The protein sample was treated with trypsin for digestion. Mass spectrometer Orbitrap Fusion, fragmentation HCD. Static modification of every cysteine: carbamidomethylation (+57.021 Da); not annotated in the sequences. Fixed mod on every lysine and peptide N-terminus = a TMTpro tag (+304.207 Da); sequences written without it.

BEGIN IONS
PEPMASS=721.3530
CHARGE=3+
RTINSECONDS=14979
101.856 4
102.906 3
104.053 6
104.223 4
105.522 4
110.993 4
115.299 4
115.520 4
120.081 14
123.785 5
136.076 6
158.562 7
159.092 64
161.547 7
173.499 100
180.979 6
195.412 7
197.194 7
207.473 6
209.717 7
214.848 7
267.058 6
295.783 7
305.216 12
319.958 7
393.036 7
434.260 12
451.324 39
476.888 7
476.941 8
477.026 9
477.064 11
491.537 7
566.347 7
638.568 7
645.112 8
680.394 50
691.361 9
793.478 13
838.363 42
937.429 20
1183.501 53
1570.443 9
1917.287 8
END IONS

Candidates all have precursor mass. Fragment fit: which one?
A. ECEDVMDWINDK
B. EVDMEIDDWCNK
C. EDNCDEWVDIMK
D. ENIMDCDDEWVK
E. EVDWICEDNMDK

A. Per candidate, the matched b and y ions number 8 for A, 2 for B, 2 for C, 2 for D and 3 for E.

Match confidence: 0.99
Explained peaks: Imm-M at 104.053; Imm-W at 159.092; cleaved tag at 305.216; b(1) at 434.260; y(1) at 451.324; y(2) at 566.347; y(3) at 680.394; y(4) at 793.478; b(4) at 838.363; b(5) at 937.429; b(7) at 1183.501